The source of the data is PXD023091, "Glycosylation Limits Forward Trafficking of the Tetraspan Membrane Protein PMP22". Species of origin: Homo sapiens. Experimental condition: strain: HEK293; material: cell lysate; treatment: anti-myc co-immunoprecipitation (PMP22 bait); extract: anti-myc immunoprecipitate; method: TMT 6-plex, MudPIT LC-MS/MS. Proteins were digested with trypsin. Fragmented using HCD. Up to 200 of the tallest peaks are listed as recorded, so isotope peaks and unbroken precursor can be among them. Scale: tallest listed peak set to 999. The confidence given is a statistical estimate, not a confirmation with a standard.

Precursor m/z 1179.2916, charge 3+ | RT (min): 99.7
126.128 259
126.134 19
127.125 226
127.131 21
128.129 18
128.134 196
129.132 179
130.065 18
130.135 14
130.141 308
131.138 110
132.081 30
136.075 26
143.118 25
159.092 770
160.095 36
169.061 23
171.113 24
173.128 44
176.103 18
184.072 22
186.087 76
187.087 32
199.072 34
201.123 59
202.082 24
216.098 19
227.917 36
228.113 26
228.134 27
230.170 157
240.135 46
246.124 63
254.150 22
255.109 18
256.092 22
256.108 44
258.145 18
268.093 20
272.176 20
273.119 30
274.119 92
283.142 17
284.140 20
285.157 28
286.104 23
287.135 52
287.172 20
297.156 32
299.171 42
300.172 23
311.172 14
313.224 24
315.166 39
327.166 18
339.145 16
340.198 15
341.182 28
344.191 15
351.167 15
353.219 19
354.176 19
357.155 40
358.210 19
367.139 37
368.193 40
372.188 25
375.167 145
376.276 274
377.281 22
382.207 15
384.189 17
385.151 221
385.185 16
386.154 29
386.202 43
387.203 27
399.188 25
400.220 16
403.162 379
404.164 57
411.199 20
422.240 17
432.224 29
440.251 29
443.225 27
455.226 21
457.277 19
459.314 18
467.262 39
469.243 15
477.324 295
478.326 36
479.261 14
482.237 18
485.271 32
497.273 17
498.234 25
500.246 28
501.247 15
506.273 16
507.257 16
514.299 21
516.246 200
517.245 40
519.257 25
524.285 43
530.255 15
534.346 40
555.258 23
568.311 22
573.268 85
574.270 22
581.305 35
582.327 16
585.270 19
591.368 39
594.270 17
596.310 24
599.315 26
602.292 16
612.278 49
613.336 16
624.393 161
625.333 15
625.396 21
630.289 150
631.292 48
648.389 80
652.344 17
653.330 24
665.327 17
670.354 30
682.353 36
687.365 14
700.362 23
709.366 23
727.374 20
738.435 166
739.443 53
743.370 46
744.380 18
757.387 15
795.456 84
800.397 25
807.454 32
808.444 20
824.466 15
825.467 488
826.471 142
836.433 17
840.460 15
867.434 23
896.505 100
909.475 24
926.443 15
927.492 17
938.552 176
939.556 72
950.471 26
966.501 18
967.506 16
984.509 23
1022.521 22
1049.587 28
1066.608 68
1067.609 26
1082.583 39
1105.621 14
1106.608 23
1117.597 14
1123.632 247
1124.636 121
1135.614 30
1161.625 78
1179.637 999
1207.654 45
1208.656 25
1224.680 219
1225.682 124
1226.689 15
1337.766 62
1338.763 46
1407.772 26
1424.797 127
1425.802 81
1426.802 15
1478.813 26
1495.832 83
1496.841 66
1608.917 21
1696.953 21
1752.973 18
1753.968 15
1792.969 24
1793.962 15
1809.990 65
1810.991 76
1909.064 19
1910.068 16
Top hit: [+42.0106]-SSWLGGLGSGLGQSLGQVGGSLASLTGQISNFTK[+229.1629] [99%]
Modifications: acetylation on the N-terminus and a TMT 6/10/11-plex tag on K34; Formula: C152[13C]4H252N41[15N]O51; Theoretical neutral mass: 3534.8521 Da; Bonds covered: 22 of 33; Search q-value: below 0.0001; Protein: Thyroid receptor-interacting protein 11 (TRIP11, Q15643); Location: 2-35; Neutral mass: 3534.853 Da; Residues whose order the peaks leave open: S1-W3, S9-Q17, G20-S21
Assigned peaks:
reporter 126.128
reporter 126.134
reporter 127.125
reporter 127.131
reporter 128.129
reporter 128.134
reporter 129.132
reporter 130.135
reporter 130.141
reporter 131.138
LG-CO internal 143.118
immonium W 159.092
immonium W isotope 160.095
LG internal 171.113
SL-CO internal 173.128
SN-H2O internal 184.072
GQ internal 186.087
b2-H2O 199.072
SL internal 201.123
SN internal 202.082
QS internal 216.098
QV internal 228.134
whole tag 230.170
LGS-H2O internal 240.135
SW-CO internal 246.124
GQS-H2O internal 255.109
SW-H2O internal 256.108
LGS internal 258.145
WL-CO internal 272.176
GQS internal 273.119
SW internal 274.119
GQV internal 285.157
TGQ internal 287.135
ISN-H2O internal 297.156
LGQ internal 299.171
WL internal 300.172
ISN internal 315.166
a3 375.167
y1 376.276
y1 isotope 377.281
b3-H2O 385.151
b3-H2O isotope 386.154
LGQS internal 386.202
SWL internal 387.203
LTGQ internal 400.220
b3 403.162
b3 isotope 404.164
QISN internal 443.225
y2-H2O 459.314
y2 477.324
y2 isotope 478.326
b4-H2O 498.234
b4 516.246
b4 isotope 517.245
b5-H2O 555.258
b5 573.268
b5 isotope 574.270
a6 602.292
b6-H2O 612.278
y3 624.393
y3 isotope 625.396
b6 630.289
b6 isotope 631.292
y4 738.435
y4 isotope 739.443
b7 743.370
b8 800.397
y5-H2O 807.454
y5-NH3 808.444
y5 825.467
y5 isotope 826.471
b10-H2O 926.443
y6 938.552
y6 isotope 939.556
y7-NH3 1049.587
y7 1066.608
y7 isotope 1067.609
y8-H2O 1105.621
y8-NH3 1106.608
y8 1123.632
y8 isotope 1124.636
y9-NH3 1207.654
y9-NH3 isotope 1208.656
y9 1224.680
y9 isotope 1225.682
y9 2nd isotope 1226.689
y10 1337.766
y10 isotope 1338.763
y11-NH3 1407.772
y11 1424.797
y11 isotope 1425.802
y11 2nd isotope 1426.802
y12-NH3 1478.813
y12 1495.832
y12 isotope 1496.841
y13 1608.917
y15 1752.973
y15 isotope 1753.968
y16-NH3 1792.969
y16-NH3 isotope 1793.962
y16 1809.990
y16 isotope 1810.991
y17 1909.064
y17 isotope 1910.068